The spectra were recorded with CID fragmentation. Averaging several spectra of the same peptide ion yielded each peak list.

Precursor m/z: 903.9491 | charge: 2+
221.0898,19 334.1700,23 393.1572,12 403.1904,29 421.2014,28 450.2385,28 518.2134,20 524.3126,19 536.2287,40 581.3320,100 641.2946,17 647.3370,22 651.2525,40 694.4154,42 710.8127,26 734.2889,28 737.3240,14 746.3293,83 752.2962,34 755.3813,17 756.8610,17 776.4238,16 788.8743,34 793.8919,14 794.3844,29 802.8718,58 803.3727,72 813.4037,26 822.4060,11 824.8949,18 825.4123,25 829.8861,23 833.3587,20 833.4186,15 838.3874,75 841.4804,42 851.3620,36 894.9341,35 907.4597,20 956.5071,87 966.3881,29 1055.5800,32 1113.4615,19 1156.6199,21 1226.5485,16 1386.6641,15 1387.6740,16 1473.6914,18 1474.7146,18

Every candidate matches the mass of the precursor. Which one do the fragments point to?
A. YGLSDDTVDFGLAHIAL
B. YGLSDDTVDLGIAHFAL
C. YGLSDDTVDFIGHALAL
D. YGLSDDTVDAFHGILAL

Select C (YGLSDDTVDFIGHALAL).

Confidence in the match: 0.99
Annotated peaks:
ion	m/z
b2	221.09
b3	334.17
b4-H2O	403.19
b4	421.20
b5-H2O	518.21
y5	524.31
b5	536.23
y6	581.33
b6	651.25
y7	694.42
b13++	710.81
b7-H2O	734.29
b14-H2O++	737.32
b14++	746.33
b7	752.30
y15++	793.89
b15++	802.87
b15++ isotope	803.37
y16-H2O++	813.40
y16++	822.41
b8-H2O	833.36
b16++	838.39
y8	841.48
b8	851.36
parent-H2O++	894.93
y9	956.51
b9	966.39
y10	1055.58
b10	1113.46
y11	1156.62
b11	1226.55
y13	1386.66
y13 isotope	1387.67
y14	1473.69
y14 isotope	1474.71